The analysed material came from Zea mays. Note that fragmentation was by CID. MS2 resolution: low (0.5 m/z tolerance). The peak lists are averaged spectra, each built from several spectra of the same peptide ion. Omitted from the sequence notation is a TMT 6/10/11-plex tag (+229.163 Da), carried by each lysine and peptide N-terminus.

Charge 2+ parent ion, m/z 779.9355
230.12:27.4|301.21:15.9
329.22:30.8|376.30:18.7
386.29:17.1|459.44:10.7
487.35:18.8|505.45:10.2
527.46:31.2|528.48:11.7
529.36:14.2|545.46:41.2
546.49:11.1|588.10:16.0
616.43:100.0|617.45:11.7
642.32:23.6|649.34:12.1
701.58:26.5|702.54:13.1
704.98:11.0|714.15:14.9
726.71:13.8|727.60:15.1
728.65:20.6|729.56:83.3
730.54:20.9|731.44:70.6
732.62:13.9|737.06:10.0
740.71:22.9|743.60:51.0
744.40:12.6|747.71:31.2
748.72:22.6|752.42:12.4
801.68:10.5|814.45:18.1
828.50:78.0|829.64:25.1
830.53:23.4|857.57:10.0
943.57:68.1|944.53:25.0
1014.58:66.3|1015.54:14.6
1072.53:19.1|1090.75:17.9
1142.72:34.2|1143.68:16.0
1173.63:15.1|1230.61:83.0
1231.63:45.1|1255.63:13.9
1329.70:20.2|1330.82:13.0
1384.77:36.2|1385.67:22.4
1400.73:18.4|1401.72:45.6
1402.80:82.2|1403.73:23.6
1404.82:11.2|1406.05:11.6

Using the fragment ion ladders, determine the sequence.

The precursor, m/z 779.9355 with charge state 2+, has neutral mass 1557.856 Da.

From the C-terminus, the y series, with water plus one proton (19.018) as its origin:
y? 545.46: +526.44 = a stretch that the mass alone does not identify
y? 731.44: +185.98 = a gap that fits W, or A + D, or E + G, or S + V (order open)
y? 830.53: +99.09 = V
y? 943.57: +113.04 = L/I
y? 1072.53: +128.96 = E
y? 1173.63: +101.10 = T
y? 1230.61: +56.98 = G
Interval from the last y ion to the full peptide (MH+): 328.25 = V with the terminal +229.16

b-ion series, N-terminus onward, starting at 1.007 (a proton):
b1 329.22: +328.21 = V with the terminal +229.16
b2 386.29: +57.07 = G
b3 487.35: +101.06 = T
b4 616.43: +129.08 = E
b5 729.56: +113.13 = L/I
b6 828.50: +98.94 = V
b? 1014.58: +186.08 = a gap that fits W, or A + D, or E + G, or S + V (order open)
b? 1142.72: +128.14 = Q
b? 1255.63: +112.91 = L/I
b? 1384.77: +129.14 = E
MH+ minus water minus the last b ion: 156.08 = R

Sequence with mass gaps: VGTELV[186.08]QLER. L is written for L/I.

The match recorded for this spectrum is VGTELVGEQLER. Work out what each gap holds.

GE accounts for the 186.08 gap (calc. 186.064).
Calculated mass 1557.857 Da; observed 1557.856 Da.

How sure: near certain
Peaks accounted for: 545.46 = y4, 731.44 = y6, 830.53 = y7, 943.57 = y8, 1072.53 = y9, 1173.63 = y10, 1230.61 = y11, 329.22 = b1, 386.29 = b2, 487.35 = b3, 616.43 = b4, 729.56 = b5, 828.50 = b6, 1014.58 = b8, 1142.72 = b9, 1255.63 = b10, 1384.77 = b11, 301.21 = a1, 459.44 = a3, 701.58 = a5, 857.57 = a7, 546.49 = y4 isotope, 617.45 = b4 isotope, 730.54 = b5 isotope, 732.62 = y6 isotope, 829.64 = b6 isotope, 944.53 = y8 isotope, 1015.54 = b8 isotope, 1143.68 = b9 isotope, 1231.63 = y11 isotope, 1385.67 = b11 isotope